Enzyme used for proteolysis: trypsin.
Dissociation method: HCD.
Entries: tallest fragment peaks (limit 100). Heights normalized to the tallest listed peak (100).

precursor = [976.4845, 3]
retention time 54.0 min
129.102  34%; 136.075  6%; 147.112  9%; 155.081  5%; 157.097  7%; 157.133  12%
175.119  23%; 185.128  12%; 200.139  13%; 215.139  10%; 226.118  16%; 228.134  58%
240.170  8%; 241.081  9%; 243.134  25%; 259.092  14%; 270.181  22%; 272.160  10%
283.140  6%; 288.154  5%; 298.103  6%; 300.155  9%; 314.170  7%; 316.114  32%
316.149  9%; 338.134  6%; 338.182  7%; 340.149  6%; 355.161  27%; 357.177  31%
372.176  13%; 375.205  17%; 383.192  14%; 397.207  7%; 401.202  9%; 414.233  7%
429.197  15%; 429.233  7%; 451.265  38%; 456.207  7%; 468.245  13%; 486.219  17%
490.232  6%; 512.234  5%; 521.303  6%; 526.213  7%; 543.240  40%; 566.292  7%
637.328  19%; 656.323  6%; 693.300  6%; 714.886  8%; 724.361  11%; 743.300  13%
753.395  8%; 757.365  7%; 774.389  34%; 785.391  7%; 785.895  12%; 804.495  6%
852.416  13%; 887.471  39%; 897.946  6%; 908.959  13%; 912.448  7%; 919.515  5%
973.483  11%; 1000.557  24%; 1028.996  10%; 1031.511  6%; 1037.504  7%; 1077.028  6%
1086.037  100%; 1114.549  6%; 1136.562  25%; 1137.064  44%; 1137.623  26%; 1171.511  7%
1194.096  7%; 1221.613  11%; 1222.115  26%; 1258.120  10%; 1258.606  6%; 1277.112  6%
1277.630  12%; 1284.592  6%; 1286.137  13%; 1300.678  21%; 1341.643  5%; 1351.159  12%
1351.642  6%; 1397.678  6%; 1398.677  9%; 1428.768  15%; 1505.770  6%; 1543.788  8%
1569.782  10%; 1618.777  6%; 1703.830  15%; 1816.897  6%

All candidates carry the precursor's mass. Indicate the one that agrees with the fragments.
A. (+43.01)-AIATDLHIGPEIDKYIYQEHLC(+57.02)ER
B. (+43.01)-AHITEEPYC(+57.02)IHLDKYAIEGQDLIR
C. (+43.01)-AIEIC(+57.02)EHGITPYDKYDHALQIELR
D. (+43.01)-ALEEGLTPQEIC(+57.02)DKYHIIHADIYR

D, peptide (+43.01)-ALEEGLTPQEIC(+57.02)DKYHIIHADIYR. Number of matched b and y ions: 5 for A, 1 for B, 4 for C and 29 for D.

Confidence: secure, 99%
Peaks accounted for: 136.075 imm(Y); 175.119 y1; 200.139 a2; 215.139 internal LT; 226.118 internal PQ; 228.134 b2; 241.081 internal EE-H2O; 243.134 internal LE; 259.092 internal EE; 272.160 internal GLT; 298.103 internal EEG-H2O; 300.155 internal EGL; 316.114 internal EEG; 338.182 y2; 355.161 internal PQE; 357.177 b3; 372.176 internal LEE; 401.202 internal EGLT; 429.197 internal LEEG; 451.265 y3; 456.207 internal TPQE; 468.245 internal PQEI; 486.219 b4; 543.240 b5; 566.292 y4; 637.328 y5; 656.323 b6; 714.886 y11 2+; 743.300 internal PQEIC(+57.02)D; 757.365 b7; 774.389 y6; 852.416 y13 2+; 887.471 y7; 908.959 y14 2+; 973.483 y15 2+; 1000.557 y8; 1028.996 y16-NH3 2+; 1037.504 y16 2+; 1077.028 y17-H2O 2+; 1086.037 y17 2+; 1136.562 y18 2+; 1137.064 b19-H2O 2+; 1137.623 y9; 1221.613 y20 2+; 1222.115 y20 2+ isotope; 1277.630 y21-NH3 2+; 1286.137 y21 2+; 1300.678 y10; 1341.643 y22-H2O 2+; 1398.677 y23-NH3 2+; 1428.768 y11; 1543.788 y12; 1703.830 y13; 1816.897 y14